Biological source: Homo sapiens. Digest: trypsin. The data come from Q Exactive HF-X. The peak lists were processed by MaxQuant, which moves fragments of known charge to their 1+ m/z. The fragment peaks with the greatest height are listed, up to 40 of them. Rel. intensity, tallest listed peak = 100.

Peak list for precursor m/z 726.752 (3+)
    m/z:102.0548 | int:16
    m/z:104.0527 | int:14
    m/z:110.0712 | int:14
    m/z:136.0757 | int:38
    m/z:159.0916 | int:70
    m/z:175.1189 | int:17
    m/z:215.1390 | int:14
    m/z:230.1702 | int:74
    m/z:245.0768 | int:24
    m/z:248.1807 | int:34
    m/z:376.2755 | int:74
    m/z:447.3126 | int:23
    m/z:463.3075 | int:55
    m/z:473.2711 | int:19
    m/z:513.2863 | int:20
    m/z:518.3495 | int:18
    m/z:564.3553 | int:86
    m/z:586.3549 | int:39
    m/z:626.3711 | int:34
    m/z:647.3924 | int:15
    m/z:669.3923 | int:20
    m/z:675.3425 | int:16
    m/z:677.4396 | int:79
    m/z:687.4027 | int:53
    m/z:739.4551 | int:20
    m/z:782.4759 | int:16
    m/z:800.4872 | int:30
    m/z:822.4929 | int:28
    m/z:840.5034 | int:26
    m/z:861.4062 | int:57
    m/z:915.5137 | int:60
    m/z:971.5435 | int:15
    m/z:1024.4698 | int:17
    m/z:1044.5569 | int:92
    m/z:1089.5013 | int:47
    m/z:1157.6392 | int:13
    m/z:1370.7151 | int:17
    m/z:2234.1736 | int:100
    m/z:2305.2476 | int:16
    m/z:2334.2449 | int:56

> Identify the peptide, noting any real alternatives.
#1 (tmt)-GWITIDEISGSIITSK(tmt) (99%)

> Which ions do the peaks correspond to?
102.0548 -> Imm-E | 159.0916 -> Imm-W | 215.1390 -> IT internal | 230.1702 -> intact tag | 245.0768 -> DE internal | 376.2755 -> y1 | 463.3075 -> y2 | 473.2711 -> b2 | 564.3553 -> y3 | 586.3549 -> b3 | 669.3923 -> b4-18 | 677.4396 -> y4 | 687.4027 -> b4 | 782.4759 -> b5-18 | 800.4872 -> b5 | 915.5137 -> b6 | 1044.5569 -> b7 | 1157.6392 -> b8 | 1370.7151 -> b11-18

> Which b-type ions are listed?
b2, b3, b4, b5, b6, b7 and b8.

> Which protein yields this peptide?
Desmocollin-3 (DSC3, Q14574), residues 516 to 531.

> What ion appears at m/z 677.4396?
It is y4 at m/z 677.4396: the last 4 residues (ITSK), charge 1+.

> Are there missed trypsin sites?
No missed cleavages.